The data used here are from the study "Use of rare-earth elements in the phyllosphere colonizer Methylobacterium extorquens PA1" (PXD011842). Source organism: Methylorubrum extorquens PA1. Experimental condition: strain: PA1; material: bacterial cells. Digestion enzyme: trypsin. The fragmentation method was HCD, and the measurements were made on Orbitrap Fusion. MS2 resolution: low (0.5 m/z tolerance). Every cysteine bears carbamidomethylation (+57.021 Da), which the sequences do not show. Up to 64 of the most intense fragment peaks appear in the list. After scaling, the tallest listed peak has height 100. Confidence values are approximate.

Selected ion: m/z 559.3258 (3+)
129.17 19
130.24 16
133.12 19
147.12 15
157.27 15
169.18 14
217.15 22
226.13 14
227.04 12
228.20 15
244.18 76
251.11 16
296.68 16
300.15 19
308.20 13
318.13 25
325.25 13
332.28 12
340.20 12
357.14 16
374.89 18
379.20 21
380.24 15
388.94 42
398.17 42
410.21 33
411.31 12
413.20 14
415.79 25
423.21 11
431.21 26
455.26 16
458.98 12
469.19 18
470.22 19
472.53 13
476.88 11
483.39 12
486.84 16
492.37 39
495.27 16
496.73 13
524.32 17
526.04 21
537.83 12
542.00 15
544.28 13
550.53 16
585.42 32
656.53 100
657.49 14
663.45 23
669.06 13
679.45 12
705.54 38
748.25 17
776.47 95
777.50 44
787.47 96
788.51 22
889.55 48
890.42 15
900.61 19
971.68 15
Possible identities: {"IHFPPLALMADLLPK": 0.99}
Modifications: none; Molecular formula: C81H130N18O18S; Calculated monoisotopic mass: 1674.9531 Da; Error: +1.5 ppm; Backbone bonds with an ion: 13 of 14; From protein: DUF4159 domain-containing protein (KEC54_08460, A0AAX3WLJ7); Protein positions: 37-51; Organism: Methylorubrum extorquens; Measured neutral mass: 1674.956 Da; Stretches of unproven order: I1-H2
Peak assignments: 129.17 is y1-H2O; 147.12 is y1; 244.18 is y2; 251.11 is b2; 296.68 is b5++; 357.14 is y3; 388.94 is b7++; 398.17 is b3; 470.22 is y4; 495.27 is b4; 585.42 is y5; 656.53 is y6; 657.49 is y6 13C; 705.54 is b6; 776.47 is b7; 777.50 is b7 13C; 787.47 is y7; 788.51 is y7 13C; 889.55 is b8; 890.42 is b8 13C; 900.61 is y8; 971.68 is y9